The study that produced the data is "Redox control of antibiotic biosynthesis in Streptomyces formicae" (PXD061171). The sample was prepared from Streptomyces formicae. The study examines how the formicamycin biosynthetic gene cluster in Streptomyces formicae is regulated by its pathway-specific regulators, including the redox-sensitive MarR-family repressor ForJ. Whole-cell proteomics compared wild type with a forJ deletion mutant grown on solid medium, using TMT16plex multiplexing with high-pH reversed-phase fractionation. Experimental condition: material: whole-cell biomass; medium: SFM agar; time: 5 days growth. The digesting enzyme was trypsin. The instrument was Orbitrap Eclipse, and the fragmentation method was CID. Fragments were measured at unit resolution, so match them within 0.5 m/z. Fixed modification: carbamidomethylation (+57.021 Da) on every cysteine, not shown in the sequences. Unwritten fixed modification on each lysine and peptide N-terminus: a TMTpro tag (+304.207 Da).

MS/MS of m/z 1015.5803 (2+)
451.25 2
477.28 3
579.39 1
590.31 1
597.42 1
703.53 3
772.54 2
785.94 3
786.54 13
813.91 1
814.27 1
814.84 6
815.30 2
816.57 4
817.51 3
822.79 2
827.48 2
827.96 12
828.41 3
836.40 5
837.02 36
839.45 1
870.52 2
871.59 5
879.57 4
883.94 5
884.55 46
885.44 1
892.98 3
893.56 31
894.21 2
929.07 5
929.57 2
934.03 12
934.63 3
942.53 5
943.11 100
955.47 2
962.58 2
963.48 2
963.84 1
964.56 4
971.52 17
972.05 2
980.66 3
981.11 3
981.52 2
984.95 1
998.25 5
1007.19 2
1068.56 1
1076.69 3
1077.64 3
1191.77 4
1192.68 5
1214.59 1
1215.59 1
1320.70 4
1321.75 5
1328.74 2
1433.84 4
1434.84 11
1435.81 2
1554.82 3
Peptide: GDIILFIDELHTLVGA, high
Error: +2.0 ppm
Explained intensity: 16%
Backbone bonds with an ion: 9 of 15
Precursor neutral mass: 2029.146 Da
Marked peaks: 971.52 [b15(2+)], 827.96 [b12-H2O(2+)], 934.03 [b14-H2O(2+)], 1433.84 [b10], 1320.70 [b9], 1191.77 [b8], 816.57 [b5], 1076.69 [b7], 477.28 [b2], 703.53 [b4], 1077.64 [b7 iso1], 963.48 [b6]